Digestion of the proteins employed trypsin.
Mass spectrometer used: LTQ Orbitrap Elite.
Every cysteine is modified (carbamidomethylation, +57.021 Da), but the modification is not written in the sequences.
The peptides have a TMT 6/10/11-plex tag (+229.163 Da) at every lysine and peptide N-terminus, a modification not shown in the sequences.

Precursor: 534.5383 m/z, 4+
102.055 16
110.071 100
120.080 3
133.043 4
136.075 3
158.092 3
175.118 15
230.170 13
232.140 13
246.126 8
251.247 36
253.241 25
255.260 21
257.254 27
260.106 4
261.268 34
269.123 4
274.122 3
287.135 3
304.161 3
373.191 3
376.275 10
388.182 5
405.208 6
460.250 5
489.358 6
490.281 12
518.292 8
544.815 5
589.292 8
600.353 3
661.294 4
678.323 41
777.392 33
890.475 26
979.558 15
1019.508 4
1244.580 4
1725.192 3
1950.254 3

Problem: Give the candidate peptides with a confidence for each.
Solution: KDYNHELVCITER, 99%

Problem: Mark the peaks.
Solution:
mz,ion
110.071,immonium H
678.323,y5
777.392,y6
890.475,y7
102.055,immonium E
175.118,y1
979.558,b4
230.170,intact tag
490.281,b4++
518.292,y4
246.126,int(CI-CO)
405.208,y3
388.182,y3-NH3
260.106,int(VC)
1019.508,y8
133.043,immonium C(cam)
661.294,y5-NH3
304.161,y2
274.122,int(CI)
158.092,y1-NH3
373.191,int(LVC)
136.075,immonium Y
287.135,y2-NH3

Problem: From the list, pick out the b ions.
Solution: b4.